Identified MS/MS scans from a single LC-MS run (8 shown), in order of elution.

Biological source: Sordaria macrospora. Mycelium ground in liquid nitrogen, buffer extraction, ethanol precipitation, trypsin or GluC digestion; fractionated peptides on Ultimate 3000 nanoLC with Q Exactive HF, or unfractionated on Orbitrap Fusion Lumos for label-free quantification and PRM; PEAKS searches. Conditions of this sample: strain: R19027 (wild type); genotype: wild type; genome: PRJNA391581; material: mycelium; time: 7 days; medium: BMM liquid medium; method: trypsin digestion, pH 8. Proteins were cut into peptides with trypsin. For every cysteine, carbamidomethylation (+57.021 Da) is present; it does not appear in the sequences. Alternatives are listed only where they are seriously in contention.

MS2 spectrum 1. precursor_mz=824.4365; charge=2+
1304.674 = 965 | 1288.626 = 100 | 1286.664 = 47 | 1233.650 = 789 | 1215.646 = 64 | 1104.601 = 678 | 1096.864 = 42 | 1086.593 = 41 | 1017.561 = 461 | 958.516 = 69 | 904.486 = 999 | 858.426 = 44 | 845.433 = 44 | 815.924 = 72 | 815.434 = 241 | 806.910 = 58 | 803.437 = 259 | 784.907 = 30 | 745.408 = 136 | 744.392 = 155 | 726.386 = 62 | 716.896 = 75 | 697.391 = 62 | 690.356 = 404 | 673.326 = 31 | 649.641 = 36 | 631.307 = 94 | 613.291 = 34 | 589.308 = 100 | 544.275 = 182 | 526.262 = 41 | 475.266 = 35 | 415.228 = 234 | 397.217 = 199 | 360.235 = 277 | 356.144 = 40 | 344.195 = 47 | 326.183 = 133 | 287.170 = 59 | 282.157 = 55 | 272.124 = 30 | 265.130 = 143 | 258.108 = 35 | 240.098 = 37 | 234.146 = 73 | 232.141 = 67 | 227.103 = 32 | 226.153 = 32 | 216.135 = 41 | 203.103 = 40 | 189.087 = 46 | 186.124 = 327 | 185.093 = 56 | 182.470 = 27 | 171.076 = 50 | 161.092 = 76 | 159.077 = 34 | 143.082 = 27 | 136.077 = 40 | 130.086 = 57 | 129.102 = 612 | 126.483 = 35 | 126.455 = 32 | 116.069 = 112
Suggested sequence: GTGKAESITITNDKGR
Posterior probability: 0.99
Marked peaks:
b2 159.077
int(GK) 186.124
y2 232.141
int(TGK) 287.170
b4-18 326.183
b4 344.195
y3 360.235
b5-18 397.217
b5 415.228
y4 475.266
b6-18 526.262
b6 544.275
y5 589.308
b7-18 613.291
b7 631.307
y6-17 673.326
y6 690.356
y13^2+ 716.896
b8-18 726.386
b8 744.392
y14^2+ 745.408
y7 803.437
precursor-18^2+ 815.434
precursor-17^2+ 815.924
b9 845.433
y8 904.486
b10 958.516
y9 1017.561
y10-18 1086.593
y10 1104.601
y11-18 1215.646
y11 1233.650
y12-18 1286.664
b13 1288.626
y12 1304.674

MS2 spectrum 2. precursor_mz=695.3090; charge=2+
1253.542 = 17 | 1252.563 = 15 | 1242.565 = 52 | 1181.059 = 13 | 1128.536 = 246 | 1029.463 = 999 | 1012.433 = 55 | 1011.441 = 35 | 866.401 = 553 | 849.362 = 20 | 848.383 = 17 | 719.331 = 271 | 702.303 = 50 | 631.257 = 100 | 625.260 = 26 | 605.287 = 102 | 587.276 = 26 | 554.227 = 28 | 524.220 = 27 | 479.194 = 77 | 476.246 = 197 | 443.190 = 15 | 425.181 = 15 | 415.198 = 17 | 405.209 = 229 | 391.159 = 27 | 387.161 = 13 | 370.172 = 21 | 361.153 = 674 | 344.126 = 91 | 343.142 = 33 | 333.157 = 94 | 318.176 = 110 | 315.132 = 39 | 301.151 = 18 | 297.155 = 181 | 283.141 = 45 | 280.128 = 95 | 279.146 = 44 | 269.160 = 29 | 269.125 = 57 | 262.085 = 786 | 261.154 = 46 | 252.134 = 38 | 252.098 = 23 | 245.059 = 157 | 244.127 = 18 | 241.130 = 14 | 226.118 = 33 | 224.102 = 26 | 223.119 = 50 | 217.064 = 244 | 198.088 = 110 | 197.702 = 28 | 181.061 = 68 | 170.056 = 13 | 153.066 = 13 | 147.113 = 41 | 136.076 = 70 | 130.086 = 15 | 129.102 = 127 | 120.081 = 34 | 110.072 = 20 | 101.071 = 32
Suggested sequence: M[+15.9949]NVYFNEASGNK
Posterior probability: 0.99
Marked peaks:
imm F 120.081
y1-18 129.102
y1-17 130.086
imm Y 136.076
y1 147.113
b2-64 198.088
y2-17 244.127
b2-17 245.059
y2 261.154
b2 262.085
b3-64 297.155
y3-17 301.151
int(NEA) 315.132
y3 318.176
a3 333.157
b3-18 343.142
b3-17 344.126
b3 361.153
int(FNE) 391.159
y4 405.209
int(YFN) 425.181
y5 476.246
b4 524.220
int(YFNE) 554.227
y6-18 587.276
y6 605.287
y7-17 702.303
y7 719.331
y8-18 848.383
y8 866.401
y9-18 1011.441
y9-17 1012.433
y9 1029.463
y10 1128.536
y11 1242.565

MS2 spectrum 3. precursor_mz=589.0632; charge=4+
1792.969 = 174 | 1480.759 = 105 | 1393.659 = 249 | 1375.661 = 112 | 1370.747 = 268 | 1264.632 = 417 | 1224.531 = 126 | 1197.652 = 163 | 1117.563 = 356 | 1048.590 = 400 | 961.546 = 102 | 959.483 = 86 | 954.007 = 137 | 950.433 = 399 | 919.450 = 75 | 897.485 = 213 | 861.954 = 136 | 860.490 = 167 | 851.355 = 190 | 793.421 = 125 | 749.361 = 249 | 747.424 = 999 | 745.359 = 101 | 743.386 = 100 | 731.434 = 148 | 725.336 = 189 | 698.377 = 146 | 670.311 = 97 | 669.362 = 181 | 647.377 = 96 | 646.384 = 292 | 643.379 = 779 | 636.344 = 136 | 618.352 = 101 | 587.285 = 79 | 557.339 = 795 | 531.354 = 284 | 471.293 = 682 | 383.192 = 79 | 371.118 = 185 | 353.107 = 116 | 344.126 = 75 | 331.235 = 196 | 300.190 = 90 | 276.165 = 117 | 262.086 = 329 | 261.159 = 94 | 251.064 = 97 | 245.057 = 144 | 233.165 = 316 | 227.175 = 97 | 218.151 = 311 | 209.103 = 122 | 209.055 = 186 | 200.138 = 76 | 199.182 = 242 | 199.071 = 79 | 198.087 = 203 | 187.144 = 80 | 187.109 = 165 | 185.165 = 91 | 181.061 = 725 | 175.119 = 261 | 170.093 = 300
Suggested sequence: NM[+15.9949]SVIAHVDHGKSTLTDSLLAK
Posterior probability: 0.99
Marked peaks:
b2-64 198.087
y2-18 200.138
y2 218.151
b2-17 245.057
b2 262.086
int(SVI) 300.190
y3 331.235
y5 531.354
y6 646.384
y14^2+ 743.386
y7 747.424
y9 961.546
y10 1048.590
y13 1370.747
b13-17 1375.661
y17 1792.969

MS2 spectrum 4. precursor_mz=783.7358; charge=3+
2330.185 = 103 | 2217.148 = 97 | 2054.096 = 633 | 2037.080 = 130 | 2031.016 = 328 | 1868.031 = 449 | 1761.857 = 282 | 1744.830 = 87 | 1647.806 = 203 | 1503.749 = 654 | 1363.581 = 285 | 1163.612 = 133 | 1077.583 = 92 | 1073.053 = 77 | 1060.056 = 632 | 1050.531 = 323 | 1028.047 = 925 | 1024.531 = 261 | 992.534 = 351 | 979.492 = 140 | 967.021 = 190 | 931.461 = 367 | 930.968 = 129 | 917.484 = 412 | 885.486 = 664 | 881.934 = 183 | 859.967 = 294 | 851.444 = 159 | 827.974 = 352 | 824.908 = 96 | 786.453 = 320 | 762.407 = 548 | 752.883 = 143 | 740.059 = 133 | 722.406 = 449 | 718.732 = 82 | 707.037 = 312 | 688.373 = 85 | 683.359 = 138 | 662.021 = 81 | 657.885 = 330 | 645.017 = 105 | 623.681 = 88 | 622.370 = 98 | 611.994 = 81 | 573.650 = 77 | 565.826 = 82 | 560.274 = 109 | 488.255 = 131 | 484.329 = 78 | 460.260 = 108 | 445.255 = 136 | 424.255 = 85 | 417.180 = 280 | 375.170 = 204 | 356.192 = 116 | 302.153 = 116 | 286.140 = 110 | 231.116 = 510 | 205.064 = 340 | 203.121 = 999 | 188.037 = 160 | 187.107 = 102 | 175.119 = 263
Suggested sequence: MVADVDM[+15.9949]KEALASGQFRPLVR
Posterior probability: 0.90
Marked peaks:
y1 175.119
a2 203.121
b2 231.116
int(VAD) 286.140
b3 302.153
b4 417.180
y4 484.329
y10^2+ 565.826
y11^2+ 622.370
y12^2+ 657.885
y18^3+ 683.359
y19^3+ 707.037
y13^2+ 722.406
y20^3+ 740.059
precursor-64^3+ 762.407
y14^2+ 786.453
y15-64^2+ 827.974
y15^2+ 859.967
y16-64^2+ 885.486
y16^2+ 917.484
y17^2+ 967.021
y18-64^2+ 992.534
y18^2+ 1024.531
y19-64^2+ 1028.047
y19^2+ 1060.056
y18-17 2031.016
Further peaks fit a co-eluting peptide: GM[+15.9949]IGIVNGSPDQLAQYKDQAAR [z=3] - b2 205.064, b4 375.170, y4 445.255, b5 488.255, y6 688.373, y8 979.492, y9 1050.531, y10 1163.612, y13 1503.749, y15 1647.806, y16 1761.857

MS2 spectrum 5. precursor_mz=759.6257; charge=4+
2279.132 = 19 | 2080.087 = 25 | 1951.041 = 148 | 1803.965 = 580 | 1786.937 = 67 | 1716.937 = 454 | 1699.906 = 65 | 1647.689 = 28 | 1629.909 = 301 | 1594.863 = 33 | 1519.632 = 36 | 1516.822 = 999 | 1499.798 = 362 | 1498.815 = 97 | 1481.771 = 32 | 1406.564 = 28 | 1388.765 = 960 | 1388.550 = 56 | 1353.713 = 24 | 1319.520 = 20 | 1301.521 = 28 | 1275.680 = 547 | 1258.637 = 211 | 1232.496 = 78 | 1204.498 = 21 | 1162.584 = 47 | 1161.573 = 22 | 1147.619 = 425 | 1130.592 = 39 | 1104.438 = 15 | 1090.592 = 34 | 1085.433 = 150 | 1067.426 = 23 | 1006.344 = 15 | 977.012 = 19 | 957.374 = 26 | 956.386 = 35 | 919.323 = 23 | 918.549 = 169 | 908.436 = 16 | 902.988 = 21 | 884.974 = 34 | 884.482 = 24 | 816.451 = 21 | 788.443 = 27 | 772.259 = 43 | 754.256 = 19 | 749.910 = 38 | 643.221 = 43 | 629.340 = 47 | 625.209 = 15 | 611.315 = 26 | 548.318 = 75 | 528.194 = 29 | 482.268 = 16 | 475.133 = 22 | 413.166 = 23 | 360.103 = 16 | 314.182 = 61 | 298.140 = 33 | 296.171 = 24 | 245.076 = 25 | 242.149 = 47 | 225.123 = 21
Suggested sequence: GKQPAEDDDEFSSLQLQGGDITRPIYR
Posterior probability: 0.99
Marked peaks:
int(LQ) 242.149
int(ED) 245.076
b3-18 296.171
int(PAE) 298.140
b3 314.182
int(EDD) 360.103
int(PAED) 413.166
int(EDDD) 475.133
b5 482.268
int(PAEDD) 528.194
y4 548.318
b6 611.315
y11-18^2+ 629.340
int(PAEDDD) 643.221
y13-18^2+ 749.910
y6-17 788.443
y7 918.549
b9 956.386
b10-18 1067.426
b10 1085.433
y9 1090.592
y10-17 1130.592
y10 1147.619
b11 1232.496
y11-17 1258.637
y11 1275.680
b12-18 1301.521
b12 1319.520
b13-18 1388.550
y12 1388.765
b13 1406.564
y13-18 1498.815
y13-17 1499.798
y13 1516.822
b14 1519.632
y14 1629.909
b15 1647.689
y15-17 1699.906
y15 1716.937
y16-17 1786.937
y16 1803.965
y17 1951.041
y18 2080.087

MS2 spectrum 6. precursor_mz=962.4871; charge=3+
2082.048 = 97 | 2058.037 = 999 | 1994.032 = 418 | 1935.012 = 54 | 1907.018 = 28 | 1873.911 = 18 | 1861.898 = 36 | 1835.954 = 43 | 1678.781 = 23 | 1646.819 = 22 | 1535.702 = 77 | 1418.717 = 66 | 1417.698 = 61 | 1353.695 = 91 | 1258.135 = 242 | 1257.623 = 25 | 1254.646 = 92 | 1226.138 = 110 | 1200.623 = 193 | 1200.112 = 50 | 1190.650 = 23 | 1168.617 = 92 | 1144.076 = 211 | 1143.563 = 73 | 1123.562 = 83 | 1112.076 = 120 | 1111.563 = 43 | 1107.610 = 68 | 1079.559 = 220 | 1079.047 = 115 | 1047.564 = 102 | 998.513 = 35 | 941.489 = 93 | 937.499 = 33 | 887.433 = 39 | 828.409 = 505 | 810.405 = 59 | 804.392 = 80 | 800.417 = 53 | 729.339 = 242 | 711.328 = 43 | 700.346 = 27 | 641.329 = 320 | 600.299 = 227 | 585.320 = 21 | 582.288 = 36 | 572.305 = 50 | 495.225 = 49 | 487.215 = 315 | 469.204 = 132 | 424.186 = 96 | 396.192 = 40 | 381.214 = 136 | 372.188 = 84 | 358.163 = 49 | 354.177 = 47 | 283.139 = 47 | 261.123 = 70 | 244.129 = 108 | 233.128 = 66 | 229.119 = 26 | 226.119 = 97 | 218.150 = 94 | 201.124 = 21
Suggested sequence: AGDKDLEVPVAVRPTSEAVM[+15.9949]YPYYAK
Posterior probability: 0.99
Marked peaks:
y2-17 201.124
y2 218.150
int(DL) 229.119
int(YP-28) 233.128
int(DK) 244.129
int(YP) 261.123
b4-18 354.177
int(DLE) 358.163
b4 372.188
y3 381.214
int(YPY) 424.186
b5-18 469.204
b5 487.215
int(PYYA) 495.225
a6 572.305
b6-18 582.288
b6 600.299
y5 641.329
b7-18 711.328
b7 729.339
a8 800.417
y6 804.392
b8-18 810.405
b8 828.409
y15-17^2+ 887.433
y19^2+ 1079.047
y20^2+ 1143.563
y21^2+ 1200.112
y22^2+ 1257.623
y13 1535.702
b18 1835.954
y16 1861.898
a19 1907.018
b19 1935.012
y18-64 1994.032
y18 2058.037
b20 2082.048

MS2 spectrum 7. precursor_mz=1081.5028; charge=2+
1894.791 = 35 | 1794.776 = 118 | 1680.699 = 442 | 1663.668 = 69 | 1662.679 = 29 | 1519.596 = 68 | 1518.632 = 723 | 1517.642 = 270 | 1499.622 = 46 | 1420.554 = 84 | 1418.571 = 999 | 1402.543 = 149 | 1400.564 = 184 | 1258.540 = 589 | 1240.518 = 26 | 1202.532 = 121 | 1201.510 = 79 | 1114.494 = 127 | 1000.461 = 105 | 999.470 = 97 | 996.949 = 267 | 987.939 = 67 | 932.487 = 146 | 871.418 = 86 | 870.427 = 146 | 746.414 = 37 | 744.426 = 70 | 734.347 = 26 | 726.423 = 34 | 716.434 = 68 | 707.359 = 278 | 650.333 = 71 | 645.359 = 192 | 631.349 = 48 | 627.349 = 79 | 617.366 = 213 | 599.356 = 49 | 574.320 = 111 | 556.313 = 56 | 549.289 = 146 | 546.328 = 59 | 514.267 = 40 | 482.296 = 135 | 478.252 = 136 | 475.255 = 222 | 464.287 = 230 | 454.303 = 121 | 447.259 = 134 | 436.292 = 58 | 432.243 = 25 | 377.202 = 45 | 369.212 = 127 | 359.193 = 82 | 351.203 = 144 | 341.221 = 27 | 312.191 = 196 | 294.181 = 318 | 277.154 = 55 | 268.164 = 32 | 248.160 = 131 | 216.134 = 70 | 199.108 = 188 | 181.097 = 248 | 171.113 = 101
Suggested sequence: GLPTLYVCGSDEYGTATETK
Posterior probability: 0.99
Marked peaks:
b2 171.113
int(PT-18) 181.097
int(PT) 199.108
y2 248.160
b3 268.164
int(LY) 277.154
int(LPT-18) 294.181
int(LPT) 312.191
b4-18 351.203
y3-18 359.193
b4 369.212
y3 377.202
a5 454.303
b5-18 464.287
int(PTLY) 475.255
y4 478.252
b5 482.296
y5 549.289
int(PTLYV) 574.320
a6 617.366
b6-18 627.349
b6 645.359
y6 650.333
y7 707.359
a7 716.434
b7-18 726.423
b7 744.426
y8 870.427
y18-17^2+ 987.939
y9 999.470
y10 1114.494
y11 1201.510
y12-18 1240.518
y12 1258.540
y13-18 1400.564
y13 1418.571
y14-18 1499.622
y14 1517.642
y15-18 1662.679
y15-17 1663.668
y15 1680.699

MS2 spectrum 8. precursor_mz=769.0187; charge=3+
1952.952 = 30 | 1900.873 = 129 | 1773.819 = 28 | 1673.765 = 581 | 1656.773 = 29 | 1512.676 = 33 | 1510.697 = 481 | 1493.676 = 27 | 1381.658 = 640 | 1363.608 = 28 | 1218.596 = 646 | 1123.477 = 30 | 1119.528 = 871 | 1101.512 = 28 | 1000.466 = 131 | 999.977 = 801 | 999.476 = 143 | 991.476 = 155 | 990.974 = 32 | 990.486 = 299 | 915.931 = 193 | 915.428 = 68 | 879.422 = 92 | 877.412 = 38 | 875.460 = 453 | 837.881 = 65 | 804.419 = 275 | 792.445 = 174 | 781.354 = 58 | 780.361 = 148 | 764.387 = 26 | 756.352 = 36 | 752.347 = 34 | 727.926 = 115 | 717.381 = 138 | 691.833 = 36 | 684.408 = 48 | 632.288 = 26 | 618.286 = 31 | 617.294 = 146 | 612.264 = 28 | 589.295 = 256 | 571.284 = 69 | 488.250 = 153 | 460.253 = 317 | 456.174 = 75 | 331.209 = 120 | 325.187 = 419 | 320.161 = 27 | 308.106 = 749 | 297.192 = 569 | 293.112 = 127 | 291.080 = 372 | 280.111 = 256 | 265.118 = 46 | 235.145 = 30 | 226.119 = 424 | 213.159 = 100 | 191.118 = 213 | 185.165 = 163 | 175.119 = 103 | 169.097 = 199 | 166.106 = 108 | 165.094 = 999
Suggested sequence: FCPAGVYEYVEDASKEEGVR
Posterior probability: 0.99
Marked peaks:
y3^2+ 166.106
int(PA) 169.097
y1 175.119
int(PAG) 226.119
int(YE-28) 265.118
a2 280.111
int(YE) 293.112
b2 308.106
int(GVY) 320.161
int(PAGV) 325.187
y3 331.209
int(YEY) 456.174
y4 460.253
int(PAGVY) 488.250
y5-18 571.284
y5 589.295
int(PAGVYE) 617.294
b6 632.288
y6 717.381
y7 804.419
y8 875.460
y16^2+ 915.428
y9 990.486
y18-17^2+ 990.974
y18^2+ 999.476
y10-18 1101.512
y10 1119.528
y11 1218.596
y12 1381.658
y13-17 1493.676
y13 1510.697
y14 1673.765
y17 1900.873